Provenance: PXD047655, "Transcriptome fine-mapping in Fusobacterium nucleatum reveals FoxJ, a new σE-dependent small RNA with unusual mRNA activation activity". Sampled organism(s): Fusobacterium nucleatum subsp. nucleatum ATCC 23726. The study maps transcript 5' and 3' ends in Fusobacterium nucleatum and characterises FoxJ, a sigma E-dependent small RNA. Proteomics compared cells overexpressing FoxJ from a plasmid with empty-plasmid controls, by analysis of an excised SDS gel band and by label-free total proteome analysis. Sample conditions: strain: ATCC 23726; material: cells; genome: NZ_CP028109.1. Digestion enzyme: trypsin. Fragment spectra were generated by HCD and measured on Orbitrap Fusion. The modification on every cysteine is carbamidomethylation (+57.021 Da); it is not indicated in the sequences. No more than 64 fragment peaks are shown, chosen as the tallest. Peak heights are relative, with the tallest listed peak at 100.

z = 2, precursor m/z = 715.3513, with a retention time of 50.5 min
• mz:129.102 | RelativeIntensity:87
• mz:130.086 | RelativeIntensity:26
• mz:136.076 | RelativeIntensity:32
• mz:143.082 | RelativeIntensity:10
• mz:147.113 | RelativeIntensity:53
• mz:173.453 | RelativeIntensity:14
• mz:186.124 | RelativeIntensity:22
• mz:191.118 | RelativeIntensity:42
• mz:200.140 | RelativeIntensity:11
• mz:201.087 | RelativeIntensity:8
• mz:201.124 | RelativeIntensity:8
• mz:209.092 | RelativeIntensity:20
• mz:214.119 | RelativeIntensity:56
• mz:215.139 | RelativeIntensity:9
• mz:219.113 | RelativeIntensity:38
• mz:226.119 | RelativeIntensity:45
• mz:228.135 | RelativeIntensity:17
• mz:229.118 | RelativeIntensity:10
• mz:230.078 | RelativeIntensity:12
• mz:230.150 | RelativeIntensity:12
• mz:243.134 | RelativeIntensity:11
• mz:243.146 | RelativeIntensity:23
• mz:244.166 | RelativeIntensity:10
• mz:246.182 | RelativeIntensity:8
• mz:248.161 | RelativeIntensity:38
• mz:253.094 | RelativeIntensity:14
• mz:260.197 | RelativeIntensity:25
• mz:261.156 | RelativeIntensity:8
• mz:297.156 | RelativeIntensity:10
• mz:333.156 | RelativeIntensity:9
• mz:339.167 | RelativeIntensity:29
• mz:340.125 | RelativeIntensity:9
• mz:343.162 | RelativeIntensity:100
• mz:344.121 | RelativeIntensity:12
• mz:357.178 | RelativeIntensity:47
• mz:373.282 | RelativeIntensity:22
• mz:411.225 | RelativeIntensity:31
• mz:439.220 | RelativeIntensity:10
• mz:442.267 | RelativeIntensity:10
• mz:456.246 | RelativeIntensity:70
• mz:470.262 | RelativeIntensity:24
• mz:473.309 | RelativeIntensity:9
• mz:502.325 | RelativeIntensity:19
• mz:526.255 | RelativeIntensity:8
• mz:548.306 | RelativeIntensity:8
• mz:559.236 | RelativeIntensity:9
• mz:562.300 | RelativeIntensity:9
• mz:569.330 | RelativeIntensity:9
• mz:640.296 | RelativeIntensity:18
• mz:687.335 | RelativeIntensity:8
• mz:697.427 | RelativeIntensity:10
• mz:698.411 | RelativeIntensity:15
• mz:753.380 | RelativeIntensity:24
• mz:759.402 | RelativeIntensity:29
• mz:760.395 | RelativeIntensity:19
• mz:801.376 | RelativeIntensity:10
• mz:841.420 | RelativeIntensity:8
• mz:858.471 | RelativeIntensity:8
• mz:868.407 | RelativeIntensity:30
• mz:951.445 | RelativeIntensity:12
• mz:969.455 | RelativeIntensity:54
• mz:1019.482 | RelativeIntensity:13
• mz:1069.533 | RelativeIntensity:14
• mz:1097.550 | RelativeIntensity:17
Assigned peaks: 129.102 -> y1-H2O+ | 969.455 -> y8+ | 147.113 -> y1+ | 191.118 -> a2+ | 219.113 -> b2+ | 248.161 -> y2+ | 136.076 -> imm. Y | 411.225 -> y3+ | 868.407 -> y7+ | 339.167 -> b6++ | 130.086 -> y1-NH3+ | 753.380 -> y6+ | 640.296 -> y5+ | 1097.550 -> y9+ | 1019.482 -> b9+ | 951.445 -> y8-H2O+ | 230.150 -> y2-H2O+ | 562.300 -> b5+ | 333.156 -> b3+ | 526.255 -> y4+
Suggested sequence: FANKTDLNDYTK
Estimated probability: 95%
Molecular formula: C63H96N16O22
Monoisotopic mass: 1428.6885 Da
Matched intensity: 41%
Cleavages seen: 10 of 11
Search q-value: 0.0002
Protein match: Hep/Hag repeat protein (HMPREF0397_0351, D5RAW6)
Position in protein: 310-321
Further peaks fit a co-eluting peptide: AAAENIVPNTTGAAK, 2+, precursor 714.38. Ions: 143.082 -> b2+ | 214.119 -> b3+ | 343.162 -> b4+ | 548.306 -> y6+ | 759.402 -> y8+ | 858.471 -> y9+